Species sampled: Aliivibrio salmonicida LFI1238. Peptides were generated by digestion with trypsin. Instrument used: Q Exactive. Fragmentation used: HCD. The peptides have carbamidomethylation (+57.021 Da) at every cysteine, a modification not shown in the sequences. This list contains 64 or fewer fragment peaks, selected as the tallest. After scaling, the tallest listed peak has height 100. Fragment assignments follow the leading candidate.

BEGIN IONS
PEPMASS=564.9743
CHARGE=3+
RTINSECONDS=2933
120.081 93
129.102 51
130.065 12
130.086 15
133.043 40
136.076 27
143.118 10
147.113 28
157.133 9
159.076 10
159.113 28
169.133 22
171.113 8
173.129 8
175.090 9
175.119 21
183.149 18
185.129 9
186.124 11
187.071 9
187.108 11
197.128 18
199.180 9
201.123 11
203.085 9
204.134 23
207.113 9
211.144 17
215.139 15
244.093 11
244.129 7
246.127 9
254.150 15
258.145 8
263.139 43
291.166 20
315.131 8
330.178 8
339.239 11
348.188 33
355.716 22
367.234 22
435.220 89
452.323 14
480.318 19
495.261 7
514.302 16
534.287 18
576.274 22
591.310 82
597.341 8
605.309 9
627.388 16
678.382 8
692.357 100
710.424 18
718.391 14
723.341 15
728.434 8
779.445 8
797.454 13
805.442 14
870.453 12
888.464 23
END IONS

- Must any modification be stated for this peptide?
  No, nothing to report.

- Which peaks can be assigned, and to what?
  [(147.113, "y1 +K"), (204.134, "y2 +G"), (291.166, "y3 +S"), (348.188, "y4 +G"), (435.220, "y5 +S"), (534.287, "y6 +V"), (591.310, "y7 +G"), (692.357, "y8 +T"), (805.442, "y9 +I"), (211.144, "b2 +LP"), (367.234, "b4 +VG"), (480.318, "b5 +L"), (627.388, "b6 +F"), (728.434, "b7 +T"), (888.464, "b8 +C"), (129.102, "y1-H2O"), (130.086, "y1-NH3"), (186.124, "y2-H2O"), (187.108, "y2-NH3"), (330.178, "y4-H2O"), (710.424, "b7-H2O"), (870.453, "b8-H2O"), (183.149, "a2"), (339.239, "a4"), (452.323, "a5"), (143.118, "int. GL-CO"), (159.076, "int. TG"), (169.133, "int. PV-CO"), (171.113, "int. GL"), (197.128, "int. PV"), (215.139, "int. IT"), (244.129, "int. GVS"), (254.150, "int. PVG"), (258.145, "int. TGV"), (514.302, "int. PVGLF"), (120.081, "imm(F)"), (133.043, "imm(C(cam))")]

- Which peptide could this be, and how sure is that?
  {"LPVGLFTCITGVSGSGK": "90%"}

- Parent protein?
  UvrABC system protein A (uvrA, B6EM51), residues 630 to 646.

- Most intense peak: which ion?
  m/z 692.357 is assigned as y8, that is, the last 8 residues (TGVSGSGK), charge 1+.